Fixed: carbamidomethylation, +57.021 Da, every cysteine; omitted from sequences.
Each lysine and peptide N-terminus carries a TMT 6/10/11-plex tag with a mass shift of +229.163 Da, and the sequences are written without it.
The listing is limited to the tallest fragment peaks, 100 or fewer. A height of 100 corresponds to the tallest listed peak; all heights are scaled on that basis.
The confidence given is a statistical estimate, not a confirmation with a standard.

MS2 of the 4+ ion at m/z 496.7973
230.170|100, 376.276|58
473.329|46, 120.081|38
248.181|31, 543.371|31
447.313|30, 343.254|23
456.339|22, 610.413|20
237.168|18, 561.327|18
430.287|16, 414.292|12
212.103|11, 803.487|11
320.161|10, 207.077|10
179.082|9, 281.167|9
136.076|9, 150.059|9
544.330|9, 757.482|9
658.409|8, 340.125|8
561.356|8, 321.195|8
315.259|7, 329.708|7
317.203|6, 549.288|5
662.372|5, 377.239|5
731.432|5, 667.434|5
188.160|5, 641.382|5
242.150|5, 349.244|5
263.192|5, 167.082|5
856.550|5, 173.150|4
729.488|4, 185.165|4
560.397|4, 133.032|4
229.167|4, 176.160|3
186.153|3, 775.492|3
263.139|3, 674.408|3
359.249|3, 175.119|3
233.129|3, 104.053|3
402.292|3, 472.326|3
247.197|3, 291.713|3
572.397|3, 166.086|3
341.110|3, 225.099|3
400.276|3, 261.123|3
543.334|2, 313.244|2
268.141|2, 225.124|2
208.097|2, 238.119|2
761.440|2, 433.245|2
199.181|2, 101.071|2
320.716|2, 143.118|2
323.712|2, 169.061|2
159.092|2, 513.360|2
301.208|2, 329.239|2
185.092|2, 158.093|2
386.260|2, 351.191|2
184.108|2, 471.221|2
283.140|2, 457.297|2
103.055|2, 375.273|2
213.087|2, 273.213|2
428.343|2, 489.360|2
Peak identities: y1 (376.28); y2 (447.31); y3 (561.36); y4 (658.41); y4^2+ (329.71); b1 (343.25); b2 (456.34); b4 (610.41); b5 (757.48); b6 (856.55); y1-NH3 (359.25); y2-NH3 (430.29); y3-NH3 (544.33); y4-NH3 (641.38); y4-NH3^2+ (321.20); a1 (315.26); a2 (428.34); a5 (729.49); int PNA (283.14); imm(Q) (101.07); imm(F) (120.08); whole tag (230.17)
Putative peptide: IIPGFVIQGGDPNAK
Conf.: near certain, 99%
Mods: only the fixed ones
Chemical formula: C86[13C]8H152N20[15N]2O24
Precursor error: +2.1 ppm
Cleavages seen: 9 of 14
Protein match: Peptidyl-prolyl cis-trans isomerase (EMIHUDRAFT_363813, R1FDT9)
Organism: Emiliania huxleyi
Precursor neutral mass: 1983.160 Da

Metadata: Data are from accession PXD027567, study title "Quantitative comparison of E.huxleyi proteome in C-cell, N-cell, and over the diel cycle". Sample species: Emiliania huxleyi. Digested with trypsin. Tandem mass spectra were obtained on Q Exactive HF by means of HCD fragmentation.